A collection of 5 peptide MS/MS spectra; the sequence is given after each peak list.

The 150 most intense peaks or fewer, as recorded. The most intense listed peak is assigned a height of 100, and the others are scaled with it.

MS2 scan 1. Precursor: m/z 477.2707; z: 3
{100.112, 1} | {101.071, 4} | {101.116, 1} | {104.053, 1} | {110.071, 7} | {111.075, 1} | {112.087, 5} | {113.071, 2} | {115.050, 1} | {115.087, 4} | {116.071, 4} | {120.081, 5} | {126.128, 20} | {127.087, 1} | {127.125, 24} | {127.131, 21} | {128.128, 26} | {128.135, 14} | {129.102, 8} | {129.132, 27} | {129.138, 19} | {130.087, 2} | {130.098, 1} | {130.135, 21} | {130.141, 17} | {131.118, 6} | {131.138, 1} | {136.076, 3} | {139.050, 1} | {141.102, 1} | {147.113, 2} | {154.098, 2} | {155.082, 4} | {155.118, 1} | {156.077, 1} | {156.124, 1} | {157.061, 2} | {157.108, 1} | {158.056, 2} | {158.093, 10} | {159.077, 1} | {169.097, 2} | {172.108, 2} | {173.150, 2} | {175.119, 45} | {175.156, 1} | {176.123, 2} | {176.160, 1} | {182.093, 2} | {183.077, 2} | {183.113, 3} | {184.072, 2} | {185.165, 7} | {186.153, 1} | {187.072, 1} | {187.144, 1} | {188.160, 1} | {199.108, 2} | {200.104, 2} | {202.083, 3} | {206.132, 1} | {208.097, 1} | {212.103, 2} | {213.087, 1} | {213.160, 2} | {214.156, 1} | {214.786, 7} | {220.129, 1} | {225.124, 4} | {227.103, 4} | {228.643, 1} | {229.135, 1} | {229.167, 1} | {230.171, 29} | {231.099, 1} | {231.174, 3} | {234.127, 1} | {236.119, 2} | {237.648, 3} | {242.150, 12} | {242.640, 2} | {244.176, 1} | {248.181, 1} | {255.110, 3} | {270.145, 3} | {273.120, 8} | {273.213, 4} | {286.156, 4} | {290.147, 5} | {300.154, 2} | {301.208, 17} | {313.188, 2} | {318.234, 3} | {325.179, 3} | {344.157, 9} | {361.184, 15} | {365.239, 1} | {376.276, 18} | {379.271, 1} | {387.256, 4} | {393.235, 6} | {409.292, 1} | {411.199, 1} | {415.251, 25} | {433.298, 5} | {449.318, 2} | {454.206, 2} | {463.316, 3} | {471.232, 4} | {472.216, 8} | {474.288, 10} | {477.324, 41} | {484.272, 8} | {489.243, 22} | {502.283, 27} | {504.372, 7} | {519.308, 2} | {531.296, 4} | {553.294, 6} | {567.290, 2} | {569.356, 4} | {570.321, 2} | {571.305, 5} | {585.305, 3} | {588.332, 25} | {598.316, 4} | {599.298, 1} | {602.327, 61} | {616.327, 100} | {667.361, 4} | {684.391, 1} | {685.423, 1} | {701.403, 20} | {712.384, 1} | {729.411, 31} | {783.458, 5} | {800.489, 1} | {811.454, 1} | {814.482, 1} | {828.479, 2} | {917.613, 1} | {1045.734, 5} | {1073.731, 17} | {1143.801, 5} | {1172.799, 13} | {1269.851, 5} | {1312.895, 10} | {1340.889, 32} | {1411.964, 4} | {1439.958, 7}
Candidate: [TMT6plex]-ANSNLVLQADR - 0.99
Chemical formula: C57[13C]4H105N18[15N]O20 | Precursor error: +1.0 ppm | Matched intensity: 66% | Taxon: Homo sapiens
Peak identities: 101.071 is imm(Q) | 112.087 is imm(R-NH3) | 126.128 is reporter | 127.125 is reporter | 127.131 is reporter | 128.128 is reporter | 128.135 is reporter | 129.132 is reporter | 129.138 is reporter | 130.135 is reporter | 130.141 is reporter | 131.138 is reporter | 157.108 is y1-H2O | 158.093 is y1-NH3 | 159.077 is int. AD-CO | 172.108 is int. QA-CO | 175.119 is y1 | 176.123 is y1 iso1 | 184.072 is int. NS-H2O | 185.165 is int. LV-CO | 187.072 is int. AD | 200.104 is int. QA | 202.083 is int. NS | 213.160 is int. LV | 214.156 is int. LQ-CO | 230.171 is cleaved tag | 231.174 is cleaved tag iso1 | 236.119 is y4-H2O 2+ | 242.150 is int. LQ | 273.120 is y2-NH3 | 273.213 is a1 | 290.147 is y2 | 301.208 is b1 | 313.188 is int. LQA | 344.157 is y3-NH3 | 361.184 is y3 | 387.256 is a2 | 415.251 is b2 | 471.232 is y4-H2O | 472.216 is y4-NH3 | 474.288 is a3 | 484.272 is b3-H2O | 489.243 is y4 | 502.283 is b3 | 585.305 is y5-NH3 | 588.332 is a4 | 598.316 is b4-H2O | 599.298 is b4-NH3 | 602.327 is y5 | 616.327 is b4 | 712.384 is b5-NH3 | 729.411 is b5 | 800.489 is a6 | 811.454 is b6-NH3 | 814.482 is y7 | 828.479 is b6

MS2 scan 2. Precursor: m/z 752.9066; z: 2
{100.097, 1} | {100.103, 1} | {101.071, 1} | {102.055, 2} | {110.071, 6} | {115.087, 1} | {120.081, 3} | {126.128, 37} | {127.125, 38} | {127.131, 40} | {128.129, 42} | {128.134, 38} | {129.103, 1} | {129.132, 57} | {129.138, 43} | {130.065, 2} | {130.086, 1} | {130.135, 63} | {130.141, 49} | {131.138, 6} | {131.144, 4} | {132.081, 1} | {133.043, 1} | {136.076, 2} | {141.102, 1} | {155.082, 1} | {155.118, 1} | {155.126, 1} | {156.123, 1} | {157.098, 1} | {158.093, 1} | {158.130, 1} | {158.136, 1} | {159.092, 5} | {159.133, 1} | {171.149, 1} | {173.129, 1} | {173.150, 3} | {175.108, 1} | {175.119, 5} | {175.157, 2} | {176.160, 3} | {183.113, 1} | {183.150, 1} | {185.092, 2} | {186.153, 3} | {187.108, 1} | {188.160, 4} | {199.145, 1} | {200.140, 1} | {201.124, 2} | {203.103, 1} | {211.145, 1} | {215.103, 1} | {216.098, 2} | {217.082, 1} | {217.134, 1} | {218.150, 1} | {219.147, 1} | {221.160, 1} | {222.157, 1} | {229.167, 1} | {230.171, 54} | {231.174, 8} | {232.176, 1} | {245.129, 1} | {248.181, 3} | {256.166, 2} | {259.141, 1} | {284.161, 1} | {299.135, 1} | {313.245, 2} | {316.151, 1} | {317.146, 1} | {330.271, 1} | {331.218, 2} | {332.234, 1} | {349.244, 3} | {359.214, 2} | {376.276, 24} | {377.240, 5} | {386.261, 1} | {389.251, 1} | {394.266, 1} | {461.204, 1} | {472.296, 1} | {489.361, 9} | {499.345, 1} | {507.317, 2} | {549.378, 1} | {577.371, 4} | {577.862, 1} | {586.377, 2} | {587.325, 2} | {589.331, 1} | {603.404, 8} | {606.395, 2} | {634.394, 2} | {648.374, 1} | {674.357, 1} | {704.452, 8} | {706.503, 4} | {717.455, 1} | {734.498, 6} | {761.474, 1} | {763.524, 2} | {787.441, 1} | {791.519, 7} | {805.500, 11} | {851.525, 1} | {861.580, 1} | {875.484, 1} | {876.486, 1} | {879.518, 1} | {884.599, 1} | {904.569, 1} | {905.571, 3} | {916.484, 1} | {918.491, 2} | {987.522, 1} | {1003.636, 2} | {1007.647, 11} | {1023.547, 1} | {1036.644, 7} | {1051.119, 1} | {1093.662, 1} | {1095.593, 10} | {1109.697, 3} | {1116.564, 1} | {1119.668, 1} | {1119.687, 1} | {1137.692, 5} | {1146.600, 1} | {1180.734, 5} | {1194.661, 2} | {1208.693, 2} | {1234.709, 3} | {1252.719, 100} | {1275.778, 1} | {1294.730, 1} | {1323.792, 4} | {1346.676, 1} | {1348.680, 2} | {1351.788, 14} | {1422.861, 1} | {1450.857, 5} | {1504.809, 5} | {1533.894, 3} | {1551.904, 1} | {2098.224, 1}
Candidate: [TMT6plex]-ELDSIEAELTR - 0.90
Chemical formula: C61[13C]4H110N15[15N]O24 | Precursor error: +0.2 ppm | Matched intensity: 57% | Taxon: Homo sapiens
Peak identities: 102.055 is imm(E) | 126.128 is reporter | 127.125 is reporter | 127.131 is reporter | 128.129 is reporter | 128.134 is reporter | 129.132 is reporter | 129.138 is reporter | 130.135 is reporter | 130.141 is reporter | 131.138 is reporter | 131.144 is reporter | 158.093 is y1-NH3 | 175.119 is y1 | 230.171 is cleaved tag | 231.174 is cleaved tag iso1 | 232.176 is cleaved tag iso2 | 259.141 is y2-NH3 | 331.218 is a1 | 359.214 is b1 | 389.251 is y3 | 472.296 is b2 | 587.325 is b3 | 589.331 is y5 | 674.357 is b4 | 787.441 is b5 | 916.484 is b6 | 918.491 is y8 | 987.522 is b7 | 1116.564 is b8 | 1146.600 is y10 | 1504.809 is prec

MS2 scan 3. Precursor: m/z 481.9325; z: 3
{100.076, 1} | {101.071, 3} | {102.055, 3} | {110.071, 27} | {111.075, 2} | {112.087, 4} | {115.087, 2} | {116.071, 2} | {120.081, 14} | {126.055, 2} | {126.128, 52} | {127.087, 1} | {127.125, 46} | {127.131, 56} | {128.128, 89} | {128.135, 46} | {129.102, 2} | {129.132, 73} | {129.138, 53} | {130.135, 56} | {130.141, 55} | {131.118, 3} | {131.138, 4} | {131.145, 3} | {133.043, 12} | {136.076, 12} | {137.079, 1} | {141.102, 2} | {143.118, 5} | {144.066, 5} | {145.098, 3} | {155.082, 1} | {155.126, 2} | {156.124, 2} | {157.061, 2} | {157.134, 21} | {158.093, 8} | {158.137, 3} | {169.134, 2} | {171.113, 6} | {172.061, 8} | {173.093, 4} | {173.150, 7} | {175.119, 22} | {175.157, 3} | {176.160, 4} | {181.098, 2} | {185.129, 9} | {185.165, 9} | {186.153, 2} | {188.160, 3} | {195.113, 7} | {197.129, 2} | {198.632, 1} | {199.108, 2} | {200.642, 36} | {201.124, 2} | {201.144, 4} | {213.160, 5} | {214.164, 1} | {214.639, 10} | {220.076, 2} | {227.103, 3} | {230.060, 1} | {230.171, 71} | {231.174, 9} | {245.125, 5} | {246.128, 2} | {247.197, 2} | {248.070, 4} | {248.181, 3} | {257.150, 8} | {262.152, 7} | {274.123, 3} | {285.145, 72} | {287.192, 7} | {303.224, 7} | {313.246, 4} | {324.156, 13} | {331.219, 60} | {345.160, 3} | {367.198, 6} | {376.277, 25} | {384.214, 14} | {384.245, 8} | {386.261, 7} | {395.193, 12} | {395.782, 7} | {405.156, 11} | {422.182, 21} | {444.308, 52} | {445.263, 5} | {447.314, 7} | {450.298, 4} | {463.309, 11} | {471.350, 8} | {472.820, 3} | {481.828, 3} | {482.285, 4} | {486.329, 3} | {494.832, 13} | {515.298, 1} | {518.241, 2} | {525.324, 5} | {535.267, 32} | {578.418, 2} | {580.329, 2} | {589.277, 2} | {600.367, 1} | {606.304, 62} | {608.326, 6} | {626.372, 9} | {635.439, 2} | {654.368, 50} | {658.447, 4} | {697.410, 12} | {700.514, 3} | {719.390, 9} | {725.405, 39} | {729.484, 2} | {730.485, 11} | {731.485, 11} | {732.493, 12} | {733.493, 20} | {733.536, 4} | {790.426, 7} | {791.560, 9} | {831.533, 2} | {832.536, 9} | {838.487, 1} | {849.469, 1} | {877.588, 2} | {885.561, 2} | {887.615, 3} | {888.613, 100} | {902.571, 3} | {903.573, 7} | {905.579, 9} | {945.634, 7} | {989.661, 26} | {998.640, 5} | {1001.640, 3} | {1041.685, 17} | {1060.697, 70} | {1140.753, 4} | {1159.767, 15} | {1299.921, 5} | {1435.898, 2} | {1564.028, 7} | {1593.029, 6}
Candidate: [TMT6plex]-TPPEAIALC[Carbamidomethyl]SR - 0.99
Chemical formula: C59[13C]4H107N16[15N]O19S | Precursor error: +0.2 ppm | Matched intensity: 52% | Taxon: Homo sapiens
Peak identities: 102.055 is imm(E) | 112.087 is imm(R-NH3) | 126.128 is reporter | 127.125 is reporter | 127.131 is reporter | 128.128 is reporter | 128.135 is reporter | 129.132 is reporter | 129.138 is reporter | 130.135 is reporter | 130.141 is reporter | 131.138 is reporter | 131.145 is reporter | 133.043 is imm(C(cam)) | 158.093 is y1-NH3 | 175.119 is y1 | 230.171 is cleaved tag | 231.174 is cleaved tag iso1 | 245.125 is y2-NH3 | 246.128 is y2-NH3 iso1 | 262.152 is y2 | 303.224 is a1 | 324.156 is int. PPE | 331.219 is b1 | 345.160 is int. ALC[Carbamidomethyl] | 395.193 is int. PPEA | 405.156 is y3-NH3 | 422.182 is y3 | 518.241 is y4-NH3 | 525.324 is b3 | 535.267 is y4 | 589.277 is y5-NH3 | 606.304 is y5 | 626.372 is a4 | 654.368 is b4 | 697.410 is a5 | 719.390 is y6 | 725.405 is b5 | 790.426 is y7 | 838.487 is b6

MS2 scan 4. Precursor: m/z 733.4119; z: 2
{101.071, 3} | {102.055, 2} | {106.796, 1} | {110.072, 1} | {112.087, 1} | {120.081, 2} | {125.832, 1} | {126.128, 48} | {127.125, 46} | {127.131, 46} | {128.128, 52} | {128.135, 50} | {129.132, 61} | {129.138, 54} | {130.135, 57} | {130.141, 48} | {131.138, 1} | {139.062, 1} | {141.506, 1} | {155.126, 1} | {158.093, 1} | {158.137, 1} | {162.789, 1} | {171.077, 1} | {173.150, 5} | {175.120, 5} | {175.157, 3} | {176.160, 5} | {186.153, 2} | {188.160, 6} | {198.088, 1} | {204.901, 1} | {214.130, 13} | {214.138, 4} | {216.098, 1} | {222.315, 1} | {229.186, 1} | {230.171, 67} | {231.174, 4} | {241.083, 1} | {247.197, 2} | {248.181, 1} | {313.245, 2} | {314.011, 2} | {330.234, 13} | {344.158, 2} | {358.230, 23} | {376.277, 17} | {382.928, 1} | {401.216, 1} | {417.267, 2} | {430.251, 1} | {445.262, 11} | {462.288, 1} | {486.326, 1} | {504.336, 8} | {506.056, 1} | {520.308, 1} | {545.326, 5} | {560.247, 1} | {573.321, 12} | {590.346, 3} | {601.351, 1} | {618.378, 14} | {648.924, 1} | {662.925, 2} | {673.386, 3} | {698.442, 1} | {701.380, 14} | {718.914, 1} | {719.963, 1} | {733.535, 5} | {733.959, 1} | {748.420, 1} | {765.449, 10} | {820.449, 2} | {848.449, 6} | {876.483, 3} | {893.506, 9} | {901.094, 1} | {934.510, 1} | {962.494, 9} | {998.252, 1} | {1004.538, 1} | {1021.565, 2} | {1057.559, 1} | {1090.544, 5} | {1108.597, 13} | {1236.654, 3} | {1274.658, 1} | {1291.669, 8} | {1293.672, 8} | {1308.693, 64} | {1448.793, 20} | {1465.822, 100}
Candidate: [TMT6plex]-QSQQFNQK[TMT6plex] - 0.99
Chemical formula: C58[13C]8H106N16[15N]2O19 | Precursor error: +0.1 ppm | Matched intensity: 81% | Taxon: Homo sapiens
Peak identities: 101.071 is imm(Q) | 120.081 is imm(F) | 126.128 is reporter | 127.125 is reporter | 127.131 is reporter | 128.128 is reporter | 128.135 is reporter | 129.132 is reporter | 129.138 is reporter | 130.135 is reporter | 130.141 is reporter | 131.138 is reporter | 230.171 is cleaved tag | 231.174 is cleaved tag iso1 | 330.234 is a1 | 344.158 is int. SQQ | 358.230 is b1 | 376.277 is y1 | 417.267 is a2 | 445.262 is b2 | 486.326 is y2-H2O | 504.336 is y2 | 545.326 is a3 | 573.321 is b3 | 601.351 is y3-NH3 | 618.378 is y3 | 673.386 is a4 | 701.380 is b4 | 748.420 is y4-NH3 | 765.449 is y4 | 820.449 is a5 | 848.449 is b5 | 876.483 is y5-NH3 | 893.506 is y5 | 962.494 is b6 | 1004.538 is y6-NH3 | 1021.565 is y6 | 1090.544 is b7 | 1108.597 is y7 | 1465.822 is prec

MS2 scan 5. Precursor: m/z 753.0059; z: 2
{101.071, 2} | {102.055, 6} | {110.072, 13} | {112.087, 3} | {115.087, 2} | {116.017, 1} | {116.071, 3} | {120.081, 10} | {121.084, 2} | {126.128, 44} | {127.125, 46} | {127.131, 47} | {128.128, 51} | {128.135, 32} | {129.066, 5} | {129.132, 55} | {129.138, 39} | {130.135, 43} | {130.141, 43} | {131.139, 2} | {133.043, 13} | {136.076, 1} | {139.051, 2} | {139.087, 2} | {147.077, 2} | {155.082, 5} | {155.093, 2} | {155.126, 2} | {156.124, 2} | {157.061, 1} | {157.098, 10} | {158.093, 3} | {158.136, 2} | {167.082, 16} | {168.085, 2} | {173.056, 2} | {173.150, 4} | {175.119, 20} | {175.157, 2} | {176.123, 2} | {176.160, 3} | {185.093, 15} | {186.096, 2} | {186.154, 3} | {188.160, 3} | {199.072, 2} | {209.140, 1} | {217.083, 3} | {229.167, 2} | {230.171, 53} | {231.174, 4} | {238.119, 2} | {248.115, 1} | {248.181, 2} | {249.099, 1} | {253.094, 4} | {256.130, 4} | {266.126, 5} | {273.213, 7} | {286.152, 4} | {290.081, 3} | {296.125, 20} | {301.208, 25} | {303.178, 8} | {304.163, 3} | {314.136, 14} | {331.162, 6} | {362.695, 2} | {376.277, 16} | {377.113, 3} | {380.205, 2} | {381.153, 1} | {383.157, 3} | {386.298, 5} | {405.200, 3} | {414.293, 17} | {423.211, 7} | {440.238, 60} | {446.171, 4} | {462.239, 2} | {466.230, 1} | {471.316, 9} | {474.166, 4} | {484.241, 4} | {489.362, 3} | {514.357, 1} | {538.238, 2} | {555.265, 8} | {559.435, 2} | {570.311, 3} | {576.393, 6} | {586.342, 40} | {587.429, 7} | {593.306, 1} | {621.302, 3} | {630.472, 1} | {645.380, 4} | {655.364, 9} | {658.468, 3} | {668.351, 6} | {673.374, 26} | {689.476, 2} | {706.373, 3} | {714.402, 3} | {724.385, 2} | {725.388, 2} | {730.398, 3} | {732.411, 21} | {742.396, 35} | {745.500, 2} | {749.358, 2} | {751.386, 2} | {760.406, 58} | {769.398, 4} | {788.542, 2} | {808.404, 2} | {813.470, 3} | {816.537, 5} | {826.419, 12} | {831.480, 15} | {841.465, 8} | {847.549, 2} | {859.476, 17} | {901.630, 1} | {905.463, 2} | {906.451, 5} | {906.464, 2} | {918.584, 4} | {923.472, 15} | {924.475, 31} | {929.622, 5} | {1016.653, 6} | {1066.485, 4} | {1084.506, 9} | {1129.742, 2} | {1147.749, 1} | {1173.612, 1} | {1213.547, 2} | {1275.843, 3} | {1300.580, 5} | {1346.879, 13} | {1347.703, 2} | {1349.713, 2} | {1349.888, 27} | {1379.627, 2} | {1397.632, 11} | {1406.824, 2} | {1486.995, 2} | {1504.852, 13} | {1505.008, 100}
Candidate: [TMT6plex]-K[TMT6plex]ASAISIK[TMT6plex] - 0.90
Chemical formula: C60[13C]12H128N13[15N]3O17 | Precursor error: +1.0 ppm | Matched intensity: 42% | Taxon: Homo sapiens
Peak identities: 126.128 is reporter | 127.125 is reporter | 127.131 is reporter | 128.128 is reporter | 128.135 is reporter | 129.132 is reporter | 129.138 is reporter | 130.135 is reporter | 130.141 is reporter | 131.139 is reporter | 230.171 is cleaved tag | 231.174 is cleaved tag iso1 | 376.277 is y1 | 489.362 is y2 | 559.435 is a1 | 576.393 is y3 | 587.429 is b1 | 630.472 is a2 | 658.468 is b2 | 689.476 is y4 | 745.500 is b3 | 788.542 is a4 | 816.537 is b4 | 847.549 is y6 | 901.630 is a5 | 918.584 is y7 | 929.622 is b5 | 1016.653 is b6 | 1129.742 is b7 | 1505.008 is prec

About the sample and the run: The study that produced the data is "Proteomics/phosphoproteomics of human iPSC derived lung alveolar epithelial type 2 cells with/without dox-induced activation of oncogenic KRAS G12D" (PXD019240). The sample was prepared from Homo sapiens. The enzyme used for digestion was trypsin. Instrument of acquisition: Q Exactive HF-X. Where isotope peaks gave a fragment's charge, it was converted to its singly charged m/z.